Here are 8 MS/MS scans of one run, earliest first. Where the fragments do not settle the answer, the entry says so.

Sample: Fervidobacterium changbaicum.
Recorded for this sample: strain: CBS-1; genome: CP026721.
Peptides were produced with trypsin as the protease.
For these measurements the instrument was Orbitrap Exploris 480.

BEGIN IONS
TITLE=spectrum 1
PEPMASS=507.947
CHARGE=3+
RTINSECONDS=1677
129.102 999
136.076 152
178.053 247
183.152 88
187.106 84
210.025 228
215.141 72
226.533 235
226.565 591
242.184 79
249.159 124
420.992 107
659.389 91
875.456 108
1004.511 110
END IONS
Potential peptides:
#1 LKLYESEGIEKGR [probable]
Bond coverage: 4 of 12; Protein match: Carbohydrate ABC transporter substrate-binding protein (CBS1_00525, A0ABX5QPJ0); Neutral mass: 1520.819 Da
Fragment matches: 659.389 y6; 875.456 y8 +SE; 1004.511 y9 +E; 242.184 b2 +LK; 136.076 Imm-Y

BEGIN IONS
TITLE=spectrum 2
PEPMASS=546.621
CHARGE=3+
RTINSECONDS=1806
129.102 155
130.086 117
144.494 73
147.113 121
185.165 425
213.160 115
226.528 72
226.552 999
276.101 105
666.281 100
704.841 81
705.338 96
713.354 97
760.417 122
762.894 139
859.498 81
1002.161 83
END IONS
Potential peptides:
#1 IVEGNEHVGNEVTIK [probable]
Bond coverage: 5 of 14; Neutral mass: 1636.841 Da
Fragment matches: 147.113 y1 +K; 760.417 y7; 859.498 y8 +V; 713.354 y13(2+); 762.894 y14(2+) +V; 213.160 b2 +IV; 129.102 y1-H2O; 130.086 y1-NH3; 704.841 y13-NH3(2+); 185.165 a2; 705.338 y13-NH3(2+)+i

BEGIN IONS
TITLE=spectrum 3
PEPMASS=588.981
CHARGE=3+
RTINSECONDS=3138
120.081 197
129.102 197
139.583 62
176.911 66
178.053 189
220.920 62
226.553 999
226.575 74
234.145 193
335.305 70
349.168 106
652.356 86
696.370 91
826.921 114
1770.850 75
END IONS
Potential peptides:
#1 LGGFSWDKNGKLIDSK [uncertain]
Neutral mass: 1763.921 Da
Fragment matches: 234.145 y2 +SK; 349.168 y3 +D; 652.356 b12(2+); 129.102 y1-H2O; 120.081 Imm-F

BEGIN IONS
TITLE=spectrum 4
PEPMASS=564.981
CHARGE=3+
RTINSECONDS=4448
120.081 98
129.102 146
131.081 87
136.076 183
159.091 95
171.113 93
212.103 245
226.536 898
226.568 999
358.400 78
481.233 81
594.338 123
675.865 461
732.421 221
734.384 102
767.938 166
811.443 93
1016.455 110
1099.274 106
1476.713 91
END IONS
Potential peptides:
#1 ASAIYSIDELSVLRR [probable]
Bond coverage: 5 of 14; Neutral mass: 1691.921 Da
Fragment matches: 594.338 y10(2+); 675.865 y11(2+) +Y; 732.421 y12(2+) +I; 767.938 y13(2+) +A; 811.443 y14(2+) +S; 212.103 b3-H2O; 131.081 a2; 136.076 Imm-Y

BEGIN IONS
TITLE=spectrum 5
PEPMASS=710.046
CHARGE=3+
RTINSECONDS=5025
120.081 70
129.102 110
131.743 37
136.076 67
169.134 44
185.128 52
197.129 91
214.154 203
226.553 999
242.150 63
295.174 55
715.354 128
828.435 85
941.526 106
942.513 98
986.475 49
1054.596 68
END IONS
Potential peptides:
#1 QIALNAGYDGAIIIHNVMSK [probable]
Bond coverage: 5 of 19; Neutral mass: 2127.116 Da
Fragment matches: 715.354 y6; 828.435 y7 +I; 941.526 y8 +I; 1054.596 y9 +I; 242.150 b2 +QI; 129.102 y1-H2O; 295.174 b3-H2O; 986.475 b10-NH3; 214.154 a2; 136.076 Imm-Y

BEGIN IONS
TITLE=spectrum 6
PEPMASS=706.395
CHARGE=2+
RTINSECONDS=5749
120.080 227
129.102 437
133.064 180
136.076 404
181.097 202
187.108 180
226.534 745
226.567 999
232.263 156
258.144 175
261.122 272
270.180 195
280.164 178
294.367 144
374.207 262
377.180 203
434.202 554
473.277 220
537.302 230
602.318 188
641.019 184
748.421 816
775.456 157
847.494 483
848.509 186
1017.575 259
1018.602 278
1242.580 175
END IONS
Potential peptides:
#1 (pyro)-QPVSGIVPYIVEK [uncertain]
Neutral mass: 1410.775 Da
Fragment matches: 748.421 y6; 847.494 y7 +V; 129.102 y1-H2O; 258.144 y2-H2O; 377.180 b4-H2O; 434.202 b5-H2O; 181.097 a2; 280.164 a3; 270.180 internal GIV; 374.207 internal PYI; 473.277 internal IVPY; 602.318 internal PYIVE; 136.076 Imm-Y

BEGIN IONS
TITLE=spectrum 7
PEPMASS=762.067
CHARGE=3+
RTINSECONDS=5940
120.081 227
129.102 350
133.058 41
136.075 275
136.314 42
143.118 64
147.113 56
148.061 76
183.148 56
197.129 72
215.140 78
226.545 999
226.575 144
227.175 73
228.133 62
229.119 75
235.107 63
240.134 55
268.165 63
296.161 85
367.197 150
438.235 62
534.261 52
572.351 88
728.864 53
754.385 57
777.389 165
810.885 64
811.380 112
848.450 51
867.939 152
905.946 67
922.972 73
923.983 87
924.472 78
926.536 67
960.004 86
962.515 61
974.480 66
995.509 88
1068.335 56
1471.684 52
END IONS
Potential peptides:
#1 (pyro)-QAIAALIDRDFIC(cam)NQVLQGR [probable]
Bond coverage: 5 of 19; Protein match: ABC transporter substrate-binding protein (CBS1_04840, A0ABX5QRL8); Neutral mass: 2283.179 Da
Fragment matches: 572.351 y5; 974.480 y8 +C(cam)NQ; 923.983 y15(2+); 296.161 b3 +(pyro)-QAI; 367.197 b4 +A; 438.235 b5 +A; 268.165 a3; 120.081 Imm-F

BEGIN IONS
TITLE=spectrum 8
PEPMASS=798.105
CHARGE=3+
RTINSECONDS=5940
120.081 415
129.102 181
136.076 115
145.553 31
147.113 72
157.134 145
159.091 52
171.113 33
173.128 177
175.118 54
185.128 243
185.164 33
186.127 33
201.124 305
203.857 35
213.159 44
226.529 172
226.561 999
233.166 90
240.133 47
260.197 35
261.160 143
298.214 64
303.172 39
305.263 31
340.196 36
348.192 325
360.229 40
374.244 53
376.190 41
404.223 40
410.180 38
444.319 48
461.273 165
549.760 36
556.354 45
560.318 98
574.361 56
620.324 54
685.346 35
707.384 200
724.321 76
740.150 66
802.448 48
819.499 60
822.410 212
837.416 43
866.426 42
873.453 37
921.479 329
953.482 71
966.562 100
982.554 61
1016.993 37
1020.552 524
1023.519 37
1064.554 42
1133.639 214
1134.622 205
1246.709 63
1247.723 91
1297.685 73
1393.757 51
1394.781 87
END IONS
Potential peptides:
#1 LALAEQKLDIDSEFDFILALK [probable]
Bond coverage: 9 of 20; Neutral mass: 2391.293 Da
Fragment matches: 147.113 y1 +K; 260.197 y2 +L; 444.319 y4 +LA; 819.499 y7 +DFI; 966.562 y8 +F; 185.128 b2 +LA; 298.214 b3 +L; 982.554 b9; 1297.685 b12 +IDS; 129.102 y1-H2O; 157.134 a2; 120.081 Imm-F
Likely co-fragmented peptide: TVFLIVVDFGVGTAR (2+, m/z 797.45): 175.118 y1; 201.124 b2; 348.192 b3; 404.223 y4; 461.273 b4; 560.318 y6; 574.361 b5; 707.384 y7; 822.410 y8; 921.479 y9; 1020.552 y10; 1246.709 y12